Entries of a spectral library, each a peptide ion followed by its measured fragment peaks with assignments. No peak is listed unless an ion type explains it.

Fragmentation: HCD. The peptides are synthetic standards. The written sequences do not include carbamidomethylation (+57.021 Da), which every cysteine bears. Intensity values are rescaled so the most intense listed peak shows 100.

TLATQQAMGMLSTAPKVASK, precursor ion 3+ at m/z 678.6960
129.10 9 y1-H2O
147.11 7 y1
187.14 74 a2
215.14 45 b2
230.11 5 int(TQ)
286.18 14 b3
387.23 6 b4
583.64 7 y17+++
595.34 9 y12++
607.32 11 y18+++
629.40 16 y6
643.34 5 b6
660.86 13 y13++
672.70 14 prec-H2O+++
673.03 23 prec-NH3+++
696.38 22 y14++
700.43 7 y7
751.40 7 y15-H2O++
751.90 8 y15-NH3++
760.40 30 y15++
801.49 8 y8
815.43 10 y16-H2O++
815.92 16 b16++
824.43 18 y16++
824.94 19 y16++ 13C
874.96 42 y17++
884.44 6 b9-H2O
888.52 18 y9
901.46 9 y18-H2O++
901.97 13 y18-NH3++
910.48 100 y18++
1001.60 8 y10
1189.67 9 y12
1320.71 5 y13
Certainty: near certain

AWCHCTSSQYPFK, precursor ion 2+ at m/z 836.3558
110.07 20 imm. H
129.10 28 y1-H2O
133.04 26 imm. C(cam)
136.08 22 imm. Y
147.11 32 y1
230.13 13 a2
258.12 31 b2
294.18 19 y2
298.10 31 int(CH)
391.23 100 y3
554.30 20 y4
627.78 37 y10++
707.79 23 y11++
957.47 20 y8
1117.50 32 y9
1254.55 19 y10
1281.49 20 b10
1414.59 13 y11
Certainty: near certain